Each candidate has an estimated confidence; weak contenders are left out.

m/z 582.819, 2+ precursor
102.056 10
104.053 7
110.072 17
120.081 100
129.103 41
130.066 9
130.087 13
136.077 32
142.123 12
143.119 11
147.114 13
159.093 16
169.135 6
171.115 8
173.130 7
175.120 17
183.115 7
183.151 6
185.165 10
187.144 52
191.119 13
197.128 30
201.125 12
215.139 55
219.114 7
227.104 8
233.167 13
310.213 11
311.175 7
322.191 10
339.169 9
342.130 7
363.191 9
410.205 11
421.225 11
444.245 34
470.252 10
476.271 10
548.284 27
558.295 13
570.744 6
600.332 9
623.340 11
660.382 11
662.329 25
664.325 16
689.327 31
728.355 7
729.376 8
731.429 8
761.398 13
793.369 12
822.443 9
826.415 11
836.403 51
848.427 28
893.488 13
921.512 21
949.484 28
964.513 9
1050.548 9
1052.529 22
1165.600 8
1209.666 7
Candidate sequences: {"VTAAGSIEAFAK": "very likely"}
Modified residues: none
Residues whose order the peaks leave open: V1-T2, G5-I7, A9-A11
What each peak is: 147.114 is y1; 822.443 is y8; 893.488 is y9; 964.513 is y10; 201.125 is b2; 600.332 is b7; 729.376 is b8; 129.103 is y1-H2O; 130.087 is y1-NH3; 548.284 is y5-NH3; 660.382 is y6-H2O; 183.115 is b2-H2O; 173.130 is a2; 102.056 is immonium E; 120.081 is immonium F
Looks chimeric with: LTLFMNPAEK, 2+, precursor 582.31. Ions: 215.139 is b2; 444.245 is y4; 558.295 is y5; 836.403 is y7; 949.484 is y8

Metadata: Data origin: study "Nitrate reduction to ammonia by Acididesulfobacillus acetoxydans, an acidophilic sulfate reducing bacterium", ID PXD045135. Sample: Acididesulfobacillus acetoxydans. Sample conditions: strain: DSM 29876; material: cells; medium: anoxic basal medium with glycerol and yeast extract; time: mid-exponential phase; treatment: nitrate as electron acceptor (20 mM nitrate). Enzyme used for proteolysis: trypsin. Instrument = Orbitrap Exploris 480; fragmentation = HCD.